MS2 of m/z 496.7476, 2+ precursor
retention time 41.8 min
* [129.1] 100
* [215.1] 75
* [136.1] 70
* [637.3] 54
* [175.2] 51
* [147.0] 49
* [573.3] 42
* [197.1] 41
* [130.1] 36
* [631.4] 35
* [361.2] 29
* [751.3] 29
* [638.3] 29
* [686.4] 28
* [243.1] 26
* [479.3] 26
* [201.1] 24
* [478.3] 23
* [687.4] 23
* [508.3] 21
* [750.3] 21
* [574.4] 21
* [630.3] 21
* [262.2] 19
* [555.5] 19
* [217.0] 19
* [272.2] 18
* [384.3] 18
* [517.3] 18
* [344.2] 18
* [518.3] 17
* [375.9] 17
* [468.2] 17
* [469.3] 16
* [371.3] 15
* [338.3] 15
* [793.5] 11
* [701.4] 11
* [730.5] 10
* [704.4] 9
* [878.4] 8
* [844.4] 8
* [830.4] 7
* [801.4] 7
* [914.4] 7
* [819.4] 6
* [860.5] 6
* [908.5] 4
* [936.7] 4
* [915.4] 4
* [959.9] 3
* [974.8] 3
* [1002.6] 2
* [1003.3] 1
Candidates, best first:
1. ELIEM[+15.9949]WR | secure
Formula: C44H69N11O13S | Calculated mass: 991.4797 Da | Error: +1.0 ppm | Matched intensity: 30% | Source protein: tRNA methyltransferase 10 homolog C (Trmt10c, Q3UFY8) | Residues: 91-97 | Taxon: Mus musculus | Precursor neutral mass: 991.481 Da | Stretches of unproven order: E1-L2
Explained peaks: 175.2 is y1 +R; 361.2 is y2 +W; 508.3 is y3 +M[+15.9949]; 637.3 is y4 +E; 750.3 is y5 +I; 375.9 is y5++; 243.1 is b2 +EL; 344.2 is y2-NH3; 338.3 is b3-H2O; 801.4 is b6-NH3; 215.1 is a2; 638.3 is y4 isotope

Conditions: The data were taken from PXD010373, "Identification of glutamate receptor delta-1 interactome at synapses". The sample was sourced from Mus musculus. Recorded for this sample: strain: Swiss; material: brain synaptic membrane fraction; time: postnatal day 15; extract: immunoprecipitation, on-bead tryptic digest. The sample was digested using trypsin. Instrument used: Orbitrap Fusion Lumos. Fragmentation used: HCD. Fragment masses are of low resolution, good to about 0.5 m/z.